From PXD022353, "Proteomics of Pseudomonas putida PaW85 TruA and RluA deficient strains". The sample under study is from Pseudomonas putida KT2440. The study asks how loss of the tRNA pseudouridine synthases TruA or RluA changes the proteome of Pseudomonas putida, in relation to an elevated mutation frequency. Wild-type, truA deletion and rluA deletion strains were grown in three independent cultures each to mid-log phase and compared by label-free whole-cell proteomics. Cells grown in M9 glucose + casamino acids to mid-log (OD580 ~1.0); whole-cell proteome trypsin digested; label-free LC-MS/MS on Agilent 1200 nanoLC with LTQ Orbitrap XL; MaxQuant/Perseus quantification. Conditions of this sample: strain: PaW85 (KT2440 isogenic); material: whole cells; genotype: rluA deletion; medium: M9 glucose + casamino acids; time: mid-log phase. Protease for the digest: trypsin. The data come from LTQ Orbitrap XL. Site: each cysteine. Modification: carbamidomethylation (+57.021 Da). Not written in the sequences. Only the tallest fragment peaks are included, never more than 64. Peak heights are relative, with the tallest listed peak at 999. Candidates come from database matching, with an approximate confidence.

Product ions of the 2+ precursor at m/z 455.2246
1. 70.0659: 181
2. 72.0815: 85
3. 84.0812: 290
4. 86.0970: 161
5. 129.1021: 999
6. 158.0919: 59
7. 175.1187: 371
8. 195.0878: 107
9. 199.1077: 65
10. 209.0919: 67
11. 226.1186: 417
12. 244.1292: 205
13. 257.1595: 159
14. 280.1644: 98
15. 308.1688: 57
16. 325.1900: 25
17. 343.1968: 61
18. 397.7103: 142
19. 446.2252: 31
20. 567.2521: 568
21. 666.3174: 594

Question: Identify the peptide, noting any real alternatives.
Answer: DKVNYDR (confidence 0.98)

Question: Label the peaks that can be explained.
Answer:
72.08: imm(V)
84.08: imm(K-17)
158.09: y(1)-17
175.12: y(1)
226.12: b(2)-18
244.13: b(2)
325.19: b(3)-18
343.20: b(3)
397.71: y(6)^2+
567.25: y(4)
666.32: y(5)

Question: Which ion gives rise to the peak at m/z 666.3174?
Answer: You are looking at y(5) at m/z 666.3174, which corresponds to the last 5 residues (VNYDR), charge 1+.

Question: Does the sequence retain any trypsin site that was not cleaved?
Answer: No cut occurred after K2, so the count is 1.